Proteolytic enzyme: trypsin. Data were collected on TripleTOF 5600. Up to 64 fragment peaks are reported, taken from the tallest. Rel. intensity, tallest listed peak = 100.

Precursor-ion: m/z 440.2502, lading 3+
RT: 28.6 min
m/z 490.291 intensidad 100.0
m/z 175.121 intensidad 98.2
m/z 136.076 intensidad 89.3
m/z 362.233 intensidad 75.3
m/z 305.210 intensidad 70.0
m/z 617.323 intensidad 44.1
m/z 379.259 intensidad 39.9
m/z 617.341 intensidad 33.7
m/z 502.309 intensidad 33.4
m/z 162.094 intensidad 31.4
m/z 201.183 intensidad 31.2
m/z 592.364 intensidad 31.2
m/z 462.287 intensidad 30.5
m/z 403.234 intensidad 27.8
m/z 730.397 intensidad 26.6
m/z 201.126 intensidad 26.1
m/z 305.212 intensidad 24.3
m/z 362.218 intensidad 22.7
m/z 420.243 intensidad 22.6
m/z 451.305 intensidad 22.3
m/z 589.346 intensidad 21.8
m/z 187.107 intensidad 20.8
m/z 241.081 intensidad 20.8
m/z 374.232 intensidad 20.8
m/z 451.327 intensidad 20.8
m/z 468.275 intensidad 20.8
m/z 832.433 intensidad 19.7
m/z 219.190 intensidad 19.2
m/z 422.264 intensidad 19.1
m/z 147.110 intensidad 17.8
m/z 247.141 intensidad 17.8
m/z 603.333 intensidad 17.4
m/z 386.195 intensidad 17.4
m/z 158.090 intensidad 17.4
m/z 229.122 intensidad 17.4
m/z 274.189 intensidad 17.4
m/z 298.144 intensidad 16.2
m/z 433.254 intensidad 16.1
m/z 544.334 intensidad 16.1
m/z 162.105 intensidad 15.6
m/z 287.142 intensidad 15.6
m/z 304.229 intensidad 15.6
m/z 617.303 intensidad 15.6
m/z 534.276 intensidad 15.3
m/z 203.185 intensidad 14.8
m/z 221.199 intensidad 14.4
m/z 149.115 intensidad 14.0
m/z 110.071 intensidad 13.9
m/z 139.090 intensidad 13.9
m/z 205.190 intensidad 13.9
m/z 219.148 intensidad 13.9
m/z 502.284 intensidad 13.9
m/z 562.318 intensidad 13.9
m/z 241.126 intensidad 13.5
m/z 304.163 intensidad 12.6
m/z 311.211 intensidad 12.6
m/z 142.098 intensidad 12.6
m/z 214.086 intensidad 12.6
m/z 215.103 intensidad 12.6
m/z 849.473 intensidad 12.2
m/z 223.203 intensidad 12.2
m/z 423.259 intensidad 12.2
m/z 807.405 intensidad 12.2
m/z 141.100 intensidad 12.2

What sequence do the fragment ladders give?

Neutral mass 1317.729 Da (precursor m/z 440.2502, 3+).

y ladder, starting at 19.018 for water plus a proton, read from the C-terminus:
y1 175.121: +156.103 = R
y2 304.163: +129.042 = E
y3 403.234: +99.071 = V
y5 617.323: +214.089 = perhaps D + V (order unknown)
y6 730.397: +113.074 = L/I
Remainder from the last y ion to MH+: 588.34 = perhaps F + H, after taking off the terminal +304.21 (order unknown)

Stepping through the b ions from the N-terminus, beginning from a proton (1.007):
b1 362.233: +361.226 = G with the terminal +304.21
b2 490.291: +128.058 = Q

From b 490.291, y 730.397 and the neutral mass: 99.06 = V

Putting the steps together: [+304.2054]-GQVL[214.089 Da]VER. This is not a full sequence. Each L may be isoleucine.

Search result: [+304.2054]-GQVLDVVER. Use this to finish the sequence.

Gap 214.089 -> DV (214.095)
The peptide's calculated mass is 1317.756 Da.

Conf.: very strong
Ion assignments: 175.121 (y1) | 304.163 (y2) | 403.234 (y3) | 617.323 (y5) | 730.397 (y6) | 362.233 (b1) | 490.291 (b2) | 158.090 (y1-NH3) | 305.212 (intact tag)